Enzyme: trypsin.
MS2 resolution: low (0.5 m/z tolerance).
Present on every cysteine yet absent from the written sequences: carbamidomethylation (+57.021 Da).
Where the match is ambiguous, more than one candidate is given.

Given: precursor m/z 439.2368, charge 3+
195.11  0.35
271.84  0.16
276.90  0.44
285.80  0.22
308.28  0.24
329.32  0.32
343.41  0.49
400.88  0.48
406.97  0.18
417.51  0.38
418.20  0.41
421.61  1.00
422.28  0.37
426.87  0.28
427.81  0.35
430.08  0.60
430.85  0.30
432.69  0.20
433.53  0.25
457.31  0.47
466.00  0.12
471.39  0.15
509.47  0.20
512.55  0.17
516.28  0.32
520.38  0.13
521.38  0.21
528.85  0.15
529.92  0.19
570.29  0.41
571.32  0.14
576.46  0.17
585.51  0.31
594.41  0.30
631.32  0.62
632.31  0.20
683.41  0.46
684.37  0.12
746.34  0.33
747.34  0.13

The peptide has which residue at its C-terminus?
Lysine, i.e. K.

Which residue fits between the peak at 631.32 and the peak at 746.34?
Delta = 115.02; match: aspartate (D) (residue mass 115.03).

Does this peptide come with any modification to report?
None.

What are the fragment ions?
y5 631.32
y7++ 430.08
b6++ 343.41
b7++ 400.88
b8++ or b4 457.31
b5 570.29
y6 746.34
y4 516.28
b10++ 585.51
precursor-H2O+++ 433.53
b5++ 285.80
b9++ 521.38
y5 iso1 632.31
b10-H2O++ 576.46
b5 iso1 571.32
y6 iso1 747.34

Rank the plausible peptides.
RGDKLDDIQQK
How sure: 99%
Could also be: none

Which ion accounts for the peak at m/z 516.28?
The peak at m/z 516.28 is y4: the last 4 residues (IQQK), charge 1+.

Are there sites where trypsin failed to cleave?
The missed-cleavage count is 2, with no cut after R1 and K4.